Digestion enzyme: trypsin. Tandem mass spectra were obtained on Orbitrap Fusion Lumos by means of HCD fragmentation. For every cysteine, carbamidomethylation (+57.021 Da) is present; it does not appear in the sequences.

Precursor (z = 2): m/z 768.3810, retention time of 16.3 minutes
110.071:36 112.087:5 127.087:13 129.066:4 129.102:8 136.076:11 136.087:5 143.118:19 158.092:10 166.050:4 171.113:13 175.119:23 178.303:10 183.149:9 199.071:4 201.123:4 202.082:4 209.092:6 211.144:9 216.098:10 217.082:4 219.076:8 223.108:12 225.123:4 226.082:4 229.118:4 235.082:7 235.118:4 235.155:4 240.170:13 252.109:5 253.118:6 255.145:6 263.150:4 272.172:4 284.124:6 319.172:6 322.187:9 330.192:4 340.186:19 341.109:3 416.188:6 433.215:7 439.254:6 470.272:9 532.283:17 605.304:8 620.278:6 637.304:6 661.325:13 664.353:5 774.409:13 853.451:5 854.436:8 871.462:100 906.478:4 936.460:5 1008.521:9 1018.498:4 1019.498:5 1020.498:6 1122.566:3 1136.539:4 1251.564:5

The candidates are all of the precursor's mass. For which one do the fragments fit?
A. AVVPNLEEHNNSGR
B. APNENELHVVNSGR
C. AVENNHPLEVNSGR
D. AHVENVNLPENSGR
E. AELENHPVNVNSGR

The peptide is AVENNHPLEVNSGR (C). Totals of matched b and y ions: 4 for A, 4 for B, 10 for C, 3 for D and 4 for E.

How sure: 0.99
Fragment matches: y8 at 871.462, Imm-H at 110.071, y1 at 175.119, a2 at 143.118, internal-PLE at 340.186, y5 at 532.283, y7 at 774.409, b2 at 171.113, y6 at 661.325, y1-NH3 at 158.092, y9 at 1008.521, internal-PL-CO at 183.149, internal-PL at 211.144, y8-NH3 at 854.436, y4 at 433.215, internal-PLEV at 439.254, y4-NH3 at 416.188, y3 at 319.172, internal-NH at 252.109, Imm-R-NH3 at 112.087, y8-H2O at 853.451, internal-NS at 202.082, internal-HP at 235.118, internal-VE-CO at 201.123, internal-VE at 229.118, y10 at 1122.566